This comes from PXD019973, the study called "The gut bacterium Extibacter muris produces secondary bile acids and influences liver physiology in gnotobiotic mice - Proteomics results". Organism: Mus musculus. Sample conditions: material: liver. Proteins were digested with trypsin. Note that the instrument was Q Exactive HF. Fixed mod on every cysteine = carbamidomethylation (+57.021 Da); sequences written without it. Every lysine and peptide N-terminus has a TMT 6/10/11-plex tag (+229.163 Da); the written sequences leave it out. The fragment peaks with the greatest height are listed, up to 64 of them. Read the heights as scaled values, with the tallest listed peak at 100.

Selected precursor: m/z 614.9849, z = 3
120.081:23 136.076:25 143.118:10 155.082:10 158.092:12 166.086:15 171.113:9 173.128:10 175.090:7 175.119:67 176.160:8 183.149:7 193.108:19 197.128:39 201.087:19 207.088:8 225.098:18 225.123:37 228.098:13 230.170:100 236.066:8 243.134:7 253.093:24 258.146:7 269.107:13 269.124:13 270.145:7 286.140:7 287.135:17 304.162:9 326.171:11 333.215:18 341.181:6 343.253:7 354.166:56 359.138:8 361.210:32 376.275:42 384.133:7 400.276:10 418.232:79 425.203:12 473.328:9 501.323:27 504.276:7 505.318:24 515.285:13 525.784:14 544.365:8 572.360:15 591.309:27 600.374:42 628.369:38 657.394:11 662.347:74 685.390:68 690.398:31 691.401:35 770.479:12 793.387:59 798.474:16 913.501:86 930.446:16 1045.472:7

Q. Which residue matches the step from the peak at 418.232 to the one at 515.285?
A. The match is proline (P): gap 97.053, residue mass 97.053.

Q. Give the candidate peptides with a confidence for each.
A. MGPLGLDHMASSIER (confident, 99%)

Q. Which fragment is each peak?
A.
230.170 → tag ion
913.501 → b7
418.232 → b2
662.347 → y6
685.390 → b5
175.119 → y1
793.387 → y7
600.374 → a4
628.369 → b4
225.123 → internal IE-H2O
361.210 → b1
591.309 → y5
253.093 → internal DH
225.098 → internal DH-CO
333.215 → a1
287.135 → y2-NH3
930.446 → y8
798.474 → b6
525.784 → b8(2+)
515.285 → b3
269.107 → internal HM
770.479 → a6
158.092 → y1-NH3
657.394 → a5
155.082 → internal GP
143.118 → internal LG-CO
304.162 → y2
171.113 → internal LG
504.276 → y4
286.140 → internal GLD
384.133 → internal DHM
1045.472 → y9
243.134 → internal IE

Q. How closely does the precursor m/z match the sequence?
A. The expected m/z is 614.9850, making the error -0.1 ppm.

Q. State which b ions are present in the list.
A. b1, b2, b3, b4, b5, b6, b7 and b8.

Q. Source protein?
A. Heterogeneous nuclear ribonucleoprotein M (Hnrnpm, Q9D0E1), residues 456 to 470.